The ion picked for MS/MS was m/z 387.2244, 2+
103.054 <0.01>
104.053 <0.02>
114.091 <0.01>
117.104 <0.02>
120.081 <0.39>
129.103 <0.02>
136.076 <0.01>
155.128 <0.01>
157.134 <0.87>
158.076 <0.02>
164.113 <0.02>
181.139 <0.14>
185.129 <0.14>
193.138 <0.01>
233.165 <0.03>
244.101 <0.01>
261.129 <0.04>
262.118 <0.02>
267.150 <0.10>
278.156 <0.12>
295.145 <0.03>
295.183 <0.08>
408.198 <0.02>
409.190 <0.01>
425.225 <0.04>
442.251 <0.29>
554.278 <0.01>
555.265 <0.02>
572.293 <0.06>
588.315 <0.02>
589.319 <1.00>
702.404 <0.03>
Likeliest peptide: AIFAGYK(+4.03)
ID confidence: very weak, 35%
Alternatives: something unlisted [moderate, 65%]
Precursor neutral mass: 772.434 Da
Peak identities:
103.054 <0.01> [?]
104.053 <0.02> [?]
114.091 <0.01> [?]
117.104 <0.02> [?]
120.081 <0.39> [F immonium]
129.103 <0.02> [?]
136.076 <0.01> [Y immonium]
155.128 <0.01> [?]
157.134 <0.87> [a2]
158.076 <0.02> [?]
164.113 <0.02> [?]
181.139 <0.14> [?]
185.129 <0.14> [b2]
193.138 <0.01> [?]
233.165 <0.03> [?]
244.101 <0.01> [?]
261.129 <0.04> [?]
262.118 <0.02> [?]
267.150 <0.10> [?]
278.156 <0.12> [?]
295.145 <0.03> [?]
295.183 <0.08> [?]
408.198 <0.02> [?]
409.190 <0.01> [?]
425.225 <0.04> [?]
442.251 <0.29> [y4]
554.278 <0.01> [?]
555.265 <0.02> [?]
572.293 <0.06> [y5-NH3]
588.315 <0.02> [?]
589.319 <1.00> [y5]
702.404 <0.03> [y6]

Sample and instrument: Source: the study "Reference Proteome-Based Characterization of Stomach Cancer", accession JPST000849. Origin (species): Homo sapiens. Experimental condition: strain: SNU-1; material: cells; health: stomach cancer; fraction: fraction 7. The peptides come from proteins digested with trypsin. The instrument was Q Exactive, and the fragmentation method was HCD.